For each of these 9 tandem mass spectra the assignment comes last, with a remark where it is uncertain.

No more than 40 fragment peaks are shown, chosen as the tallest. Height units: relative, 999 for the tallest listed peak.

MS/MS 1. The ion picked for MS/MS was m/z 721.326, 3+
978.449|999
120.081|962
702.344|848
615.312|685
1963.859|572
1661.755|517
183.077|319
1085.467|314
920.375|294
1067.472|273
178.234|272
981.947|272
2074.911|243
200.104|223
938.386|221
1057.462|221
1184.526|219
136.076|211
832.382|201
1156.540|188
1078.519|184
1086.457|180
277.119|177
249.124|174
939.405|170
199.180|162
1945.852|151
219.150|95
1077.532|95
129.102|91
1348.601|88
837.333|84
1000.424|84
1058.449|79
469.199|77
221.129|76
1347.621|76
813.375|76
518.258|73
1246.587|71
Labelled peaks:
| m/z | ion |
|---|---|
| 120.081 | imm. F |
| 129.102 | y1-H2O |
| 183.077 | b2-NH3 |
| 200.104 | b2 |
| 221.129 | internal-TF-CO |
| 249.124 | internal-TF |
| 277.119 | internal-FE |
| 518.258 | y4 |
| 615.312 | y5 |
| 702.344 | y6 |
| 813.375 | y7-H2O |
| 837.333 | b8 |
| 920.375 | b9-H2O |
| 938.386 | b9 |
| 978.449 | y8 |
| 981.947 | y17^2+ |
| 1057.462 | a10 |
| 1077.532 | y9 |
| 1085.467 | b10 |
| 1184.526 | b11 |
| 1945.852 | y17-NH3 |
Candidates:
1. AQDNADTVTFVFESPNQEK with a sodium ion in place of a proton (+21.982 Da) (unlocalised): low
Measured neutral mass: 2160.956 Da

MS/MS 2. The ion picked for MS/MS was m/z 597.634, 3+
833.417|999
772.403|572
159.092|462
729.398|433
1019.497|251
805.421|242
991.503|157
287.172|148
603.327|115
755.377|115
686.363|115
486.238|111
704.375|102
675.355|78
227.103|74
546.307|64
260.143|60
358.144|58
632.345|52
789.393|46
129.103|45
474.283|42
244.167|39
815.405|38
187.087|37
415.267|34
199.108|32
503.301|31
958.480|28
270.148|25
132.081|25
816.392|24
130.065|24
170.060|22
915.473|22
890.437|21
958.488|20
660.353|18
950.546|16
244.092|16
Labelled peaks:
| m/z | ion |
|---|---|
| 129.103 | y1-H2O |
| 159.092 | imm. W |
| 199.108 | internal-PE-CO |
| 227.103 | internal-PE |
| 244.167 | y2 |
| 358.144 | internal-PEM |
| 415.267 | y3 |
| 474.283 | b4 |
| 546.307 | y4 |
| 603.327 | b5 |
| 675.355 | y5 |
| 686.363 | b6-H2O |
| 704.375 | b6 |
| 755.377 | y6-NH3 |
| 772.403 | y6 |
| 805.421 | a7 |
| 815.405 | b7-H2O |
| 816.392 | b7-NH3 |
| 833.417 | b7 |
| 958.480 | y7 |
| 991.503 | a8 |
| 1019.497 | b8 |
Candidates:
1. RVAFETEWPEMK[Carbamyl]PK: moderate
Measured neutral mass: 1789.880 Da

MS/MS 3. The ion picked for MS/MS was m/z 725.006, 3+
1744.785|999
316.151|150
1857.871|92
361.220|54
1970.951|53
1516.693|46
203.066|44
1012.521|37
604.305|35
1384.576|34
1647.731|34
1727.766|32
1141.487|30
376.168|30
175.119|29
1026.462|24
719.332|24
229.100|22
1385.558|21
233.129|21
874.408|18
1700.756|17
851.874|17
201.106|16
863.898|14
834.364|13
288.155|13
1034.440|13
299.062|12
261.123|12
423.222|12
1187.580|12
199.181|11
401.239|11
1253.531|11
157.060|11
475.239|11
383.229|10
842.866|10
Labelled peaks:
| m/z | ion |
|---|---|
| 175.119 | y1 |
| 201.106 | internal-PM-CO |
| 203.066 | b2 |
| 229.100 | internal-PM |
| 288.155 | a3 |
| 316.151 | b3 |
| 361.220 | y3 |
| 376.168 | internal-PMF |
| 475.239 | internal-PMFV |
| 604.305 | y5 |
| 719.332 | y6 |
| 834.364 | y7 |
| 863.898 | y15-H2O^2+ |
| 1253.531 | y11-NH3 |
| 1516.693 | y13 |
| 1647.731 | y14 |
| 1727.766 | y15-NH3 |
| 1744.785 | y15 |
| 1857.871 | y16 |
| 1970.951 | y17 |
Candidates:
1. SDLIPMFVTLAEDDQDSVR + a sodium ion in place of a proton (+21.982 Da) (site open): high
Source protein: Protein phosphatase PP2A regulatory subunit A (LOC113494680, A0A7E5VKT5)
Taxon: Trichoplusia ni
Measured neutral mass: 2171.996 Da

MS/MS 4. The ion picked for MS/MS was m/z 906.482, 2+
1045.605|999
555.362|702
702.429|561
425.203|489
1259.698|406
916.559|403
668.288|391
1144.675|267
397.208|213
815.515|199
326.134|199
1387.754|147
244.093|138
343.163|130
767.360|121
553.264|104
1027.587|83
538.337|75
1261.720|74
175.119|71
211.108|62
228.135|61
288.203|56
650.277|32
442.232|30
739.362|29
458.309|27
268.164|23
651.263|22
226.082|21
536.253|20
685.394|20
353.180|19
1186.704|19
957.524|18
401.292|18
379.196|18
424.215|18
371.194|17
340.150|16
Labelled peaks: none made
Candidates: no reliable match
Measured neutral mass: 1810.949 Da

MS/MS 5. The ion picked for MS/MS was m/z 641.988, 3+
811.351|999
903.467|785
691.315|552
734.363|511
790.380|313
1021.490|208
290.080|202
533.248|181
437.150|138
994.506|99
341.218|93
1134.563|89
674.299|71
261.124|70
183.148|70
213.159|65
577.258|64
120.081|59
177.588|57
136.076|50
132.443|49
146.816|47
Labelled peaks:
| m/z | ion |
|---|---|
| 120.081 | imm. F |
| 213.159 | internal-IV |
| 533.248 | y4 |
| 674.299 | y6-NH3 |
| 691.315 | y6 |
| 790.380 | y7 |
| 811.351 | b7 |
| 903.467 | y8 |
| 1021.490 | b9 |
| 1134.563 | b10 |
Candidates:
1. [Carbamyl]-FSPNHANPIIVSAGWDR: very low
Measured neutral mass: 1922.942 Da

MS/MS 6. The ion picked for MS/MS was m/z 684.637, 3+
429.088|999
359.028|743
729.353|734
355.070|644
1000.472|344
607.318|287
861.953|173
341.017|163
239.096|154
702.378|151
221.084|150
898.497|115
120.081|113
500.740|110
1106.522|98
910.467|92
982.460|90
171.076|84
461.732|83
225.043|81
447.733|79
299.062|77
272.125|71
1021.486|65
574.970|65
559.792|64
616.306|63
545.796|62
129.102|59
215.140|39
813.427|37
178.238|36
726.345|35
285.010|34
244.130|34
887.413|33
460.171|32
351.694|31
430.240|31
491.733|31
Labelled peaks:
| m/z | ion |
|---|---|
| 120.081 | imm. F |
| 272.125 | internal-P[Oxidation]GT |
| 430.240 | y4 |
| 460.171 | b5 |
| 491.733 | y10-H2O^2+ |
| 500.740 | y10^2+ |
| 616.306 | y6 |
| 729.353 | y7 |
| 887.413 | y9 |
| 982.460 | y10-H2O |
| 1000.472 | y10 |
Candidates:
1. GDTGEMGSIGFP[Oxidation]GTP[Oxidation]GETGPR: low
Measured neutral mass: 2050.889 Da

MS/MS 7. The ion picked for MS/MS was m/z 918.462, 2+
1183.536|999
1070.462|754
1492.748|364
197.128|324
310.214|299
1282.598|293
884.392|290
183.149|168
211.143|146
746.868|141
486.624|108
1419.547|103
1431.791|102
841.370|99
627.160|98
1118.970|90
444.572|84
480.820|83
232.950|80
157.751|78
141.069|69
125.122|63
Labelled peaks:
| m/z | ion |
|---|---|
| 183.149 | internal-PL-CO |
| 197.128 | b2-H2O |
| 211.143 | internal-PL |
| 310.214 | internal-PLV |
| 746.868 | y13^2+ |
| 884.392 | y7 |
| 1070.462 | y9 |
| 1183.536 | y10 |
| 1282.598 | y11 |
| 1492.748 | y13 |
Candidates:
1. ITEPLVLGEGPHW[Oxidation]DEK: very low
2. ITEPLVLGEGP[Oxidation]HWDEK: very low
These differ only in where the modification sits.
Measured neutral mass: 1834.909 Da

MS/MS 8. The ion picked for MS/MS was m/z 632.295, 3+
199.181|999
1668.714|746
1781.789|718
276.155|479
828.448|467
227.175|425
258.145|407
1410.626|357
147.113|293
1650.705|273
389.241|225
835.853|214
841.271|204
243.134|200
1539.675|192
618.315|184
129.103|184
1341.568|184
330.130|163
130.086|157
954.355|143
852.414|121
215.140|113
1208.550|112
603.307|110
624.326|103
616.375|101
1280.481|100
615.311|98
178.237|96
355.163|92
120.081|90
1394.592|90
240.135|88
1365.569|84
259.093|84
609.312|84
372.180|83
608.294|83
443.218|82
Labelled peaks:
| m/z | ion |
|---|---|
| 129.103 | y1-H2O |
| 130.086 | y1-NH3 |
| 147.113 | y1 |
| 199.181 | a2 |
| 215.140 | internal-LE-CO |
| 227.175 | b2 |
| 243.134 | internal-LE |
| 258.145 | y2-H2O |
| 259.093 | internal-EE |
| 276.155 | y2 |
| 330.130 | internal-EEA |
| 372.180 | internal-LEE |
| 389.241 | y3 |
| 443.218 | internal-LEEA |
| 616.375 | y5 |
| 828.448 | y7 |
| 1208.550 | y10 |
| 1410.626 | y12 |
| 1539.675 | y13 |
| 1650.705 | y14-H2O |
| 1668.714 | y14 |
| 1781.789 | y15 |
Candidates:
1. ILEEAMENDPDNLIEK + a sodium ion in place of a proton (+21.982 Da) (site open): high
Source protein: Sterol carrier protein 2 (LOC113497353, A0A7E5VWG5)
Taxon: Trichoplusia ni
Measured neutral mass: 1893.863 Da

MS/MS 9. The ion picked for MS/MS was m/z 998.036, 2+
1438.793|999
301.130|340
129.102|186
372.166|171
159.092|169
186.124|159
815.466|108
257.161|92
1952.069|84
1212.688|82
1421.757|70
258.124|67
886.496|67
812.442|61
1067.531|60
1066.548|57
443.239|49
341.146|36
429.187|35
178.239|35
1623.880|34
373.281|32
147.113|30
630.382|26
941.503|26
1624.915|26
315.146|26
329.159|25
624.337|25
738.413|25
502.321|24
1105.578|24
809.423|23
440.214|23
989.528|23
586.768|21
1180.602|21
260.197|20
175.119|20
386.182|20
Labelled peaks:
| m/z | ion |
|---|---|
| 129.102 | y1-H2O |
| 147.113 | y1 |
| 159.092 | imm. W |
| 186.124 | internal-GK |
| 257.161 | internal-AGK |
| 258.124 | internal-WA |
| 260.197 | y2 |
| 301.130 | b2 |
| 315.146 | internal-WAG |
| 341.146 | internal-PEN |
| 372.166 | b3 |
| 373.281 | y3 |
| 429.187 | b4 |
| 440.214 | internal-PENV |
| 443.239 | internal-WAGK |
| 502.321 | y4 |
| 624.337 | internal-PENVLA |
| 630.382 | y5 |
| 812.442 | y15^2+ |
| 815.466 | y7 |
| 886.496 | y8 |
| 989.528 | parent-NH3^2+ |
| 1180.602 | b11 |
| 1212.688 | y11 |
| 1421.757 | y13-NH3 |
| 1438.793 | y13 |
| 1623.880 | y15 |
Candidates:
1. [Carbamyl]-AWAGKPENVLAGQQELIK: high
Measured neutral mass: 1994.057 Da
Order not fixed by the main ion series: A1-W2, P6-E7, N8-L10, G12-Q13

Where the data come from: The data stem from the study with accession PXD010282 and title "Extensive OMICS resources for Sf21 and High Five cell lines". Species listed for the study: Spodoptera frugiperda and Trichoplusia ni. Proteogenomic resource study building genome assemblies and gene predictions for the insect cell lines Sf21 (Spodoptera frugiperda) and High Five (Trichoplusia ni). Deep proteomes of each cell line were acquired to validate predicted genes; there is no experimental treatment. Proteins were proteolysed with trypsin. Fragment m/z values are singly charged equivalents where a charge could be assigned, and as recorded otherwise.